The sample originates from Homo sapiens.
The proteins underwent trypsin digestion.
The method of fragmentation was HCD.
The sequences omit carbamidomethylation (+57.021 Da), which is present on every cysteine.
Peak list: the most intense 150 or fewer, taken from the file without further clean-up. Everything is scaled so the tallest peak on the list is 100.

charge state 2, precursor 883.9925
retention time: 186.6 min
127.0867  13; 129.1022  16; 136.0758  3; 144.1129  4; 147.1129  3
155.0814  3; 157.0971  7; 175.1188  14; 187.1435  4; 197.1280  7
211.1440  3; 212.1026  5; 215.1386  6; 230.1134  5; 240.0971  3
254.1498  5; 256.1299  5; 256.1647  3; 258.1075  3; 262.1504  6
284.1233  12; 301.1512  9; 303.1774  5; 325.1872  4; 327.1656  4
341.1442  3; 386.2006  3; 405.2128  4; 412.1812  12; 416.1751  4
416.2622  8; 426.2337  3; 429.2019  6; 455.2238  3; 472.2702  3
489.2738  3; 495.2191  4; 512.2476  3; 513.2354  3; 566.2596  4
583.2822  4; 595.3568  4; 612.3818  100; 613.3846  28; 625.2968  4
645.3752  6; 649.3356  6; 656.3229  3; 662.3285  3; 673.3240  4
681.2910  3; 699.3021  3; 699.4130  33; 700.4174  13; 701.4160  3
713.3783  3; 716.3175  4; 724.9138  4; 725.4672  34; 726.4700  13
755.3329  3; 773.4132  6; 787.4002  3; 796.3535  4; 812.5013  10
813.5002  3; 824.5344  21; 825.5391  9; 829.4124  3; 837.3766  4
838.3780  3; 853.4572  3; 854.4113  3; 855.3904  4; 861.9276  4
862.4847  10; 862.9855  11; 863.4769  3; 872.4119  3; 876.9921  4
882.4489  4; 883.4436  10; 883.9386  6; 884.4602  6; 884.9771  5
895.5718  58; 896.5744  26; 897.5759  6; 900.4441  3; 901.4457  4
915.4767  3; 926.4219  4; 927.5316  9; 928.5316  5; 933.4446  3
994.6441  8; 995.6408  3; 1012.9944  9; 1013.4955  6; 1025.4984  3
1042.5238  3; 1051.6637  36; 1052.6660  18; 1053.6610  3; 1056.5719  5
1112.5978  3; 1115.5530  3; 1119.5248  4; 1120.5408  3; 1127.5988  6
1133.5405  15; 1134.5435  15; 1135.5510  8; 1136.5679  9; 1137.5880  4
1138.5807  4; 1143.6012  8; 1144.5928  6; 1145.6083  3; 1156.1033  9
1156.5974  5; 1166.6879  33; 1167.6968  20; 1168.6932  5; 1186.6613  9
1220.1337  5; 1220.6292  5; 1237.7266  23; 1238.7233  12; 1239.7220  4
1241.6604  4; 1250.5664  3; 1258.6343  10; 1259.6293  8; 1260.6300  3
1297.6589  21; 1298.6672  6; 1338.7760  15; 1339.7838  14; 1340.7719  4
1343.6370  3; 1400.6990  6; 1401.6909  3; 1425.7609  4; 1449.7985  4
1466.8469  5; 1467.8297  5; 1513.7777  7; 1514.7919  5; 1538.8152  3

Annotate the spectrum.
612.3818 (y5); 895.5718 (y8); 1051.6637 (y10); 725.4672 (y6); 1166.6879 (y11); 613.3846 (y5 iso1); 896.5744 (y8 iso1); 1237.7266 (y12); 824.5344 (y7); 1167.6968 (y11 iso1); 1052.6660 (y10 iso1); 129.1022 (GV-CO internal); 1338.7760 (y13); 175.1188 (y1); 1339.7838 (y13 iso1); 726.4700 (y6 iso1); 1238.7233 (y12 iso1); 284.1233 (b2-NH3); 412.1812 (b3-NH3); 301.1512 (b2); 825.5391 (y7 iso1); 994.6441 (y9); 416.2622 (y3); 157.0971 (GV internal); 197.1280 (PV internal); 897.5759 (y8 iso2); 1168.6932 (y11 iso2); 212.1026 (QT-H2O internal); 230.1134 (QT internal); 303.1774 (y2); 416.1751 (QTAD internal); 144.1129 (a1); 583.2822 (b5-H2O); 1137.5880 (b11-H2O); 1449.7985 (y14-NH3); 595.3568 (y5-NH3); 716.3175 (b6); 855.3904 (b8-NH3); 926.4219 (b9-NH3); 1239.7220 (y12 iso2); 724.9138 (y14-H2O²⁺); 995.6408 (y9 iso1); 1053.6610 (y10 iso2); 211.1440 (IP internal); 1025.4984 (b10-NH3); 258.1075 (EQ internal); 513.2354 (b4-NH3); 240.0971 (EQ-H2O internal); 1042.5238 (b10); 755.3329 (b7-H2O); 512.2476 (b4-H2O); 872.4119 (b8)

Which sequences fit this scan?
[+43.0058]-KEQTADGVAVIPVLQR
Assignment confidence: 0.99

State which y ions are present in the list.
y1, y2, y3, y5, y6, y7, y8, y9, y10, y11, y12 and y13.

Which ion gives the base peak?
Peak at m/z 612.3818, assigned y5: the last 5 residues (PVLQR), charge 1+.

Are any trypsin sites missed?
1, C-terminal to K1.

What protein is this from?
ADP-sugar pyrophosphatase (NUDT5, Q9UKK9), residues 55 to 70.